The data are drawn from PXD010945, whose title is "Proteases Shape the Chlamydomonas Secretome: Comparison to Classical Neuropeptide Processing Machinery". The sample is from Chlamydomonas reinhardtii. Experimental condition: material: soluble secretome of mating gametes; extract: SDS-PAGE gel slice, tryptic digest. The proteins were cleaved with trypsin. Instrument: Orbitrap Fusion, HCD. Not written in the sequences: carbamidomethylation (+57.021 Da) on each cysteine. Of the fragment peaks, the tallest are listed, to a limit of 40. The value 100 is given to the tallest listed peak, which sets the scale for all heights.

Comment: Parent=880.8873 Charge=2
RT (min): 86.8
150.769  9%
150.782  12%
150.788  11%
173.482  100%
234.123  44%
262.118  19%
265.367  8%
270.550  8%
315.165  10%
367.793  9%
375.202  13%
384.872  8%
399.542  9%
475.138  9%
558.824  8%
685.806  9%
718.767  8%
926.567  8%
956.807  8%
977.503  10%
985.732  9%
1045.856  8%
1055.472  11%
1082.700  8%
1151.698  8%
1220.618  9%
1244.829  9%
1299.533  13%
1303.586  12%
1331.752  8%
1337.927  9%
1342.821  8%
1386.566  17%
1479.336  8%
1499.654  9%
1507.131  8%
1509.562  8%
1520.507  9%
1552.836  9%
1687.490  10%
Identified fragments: 234.12 a2 | 262.12 b2 | 1299.53 y10 | 375.20 b3 | 1055.47 y8 | 1499.65 y12
Matches:
#1 NFLSDEECDYIVEK - 90%
PTMs: only the fixed ones; Formula: C76H113N17O29S; Theoretical neutral mass: 1759.7611 Da; Precursor mass error: -0.6 ppm; Neutral mass: 1759.760 Da; Order not fixed by the main ion series: N1-F2, D5-E6, E7-K14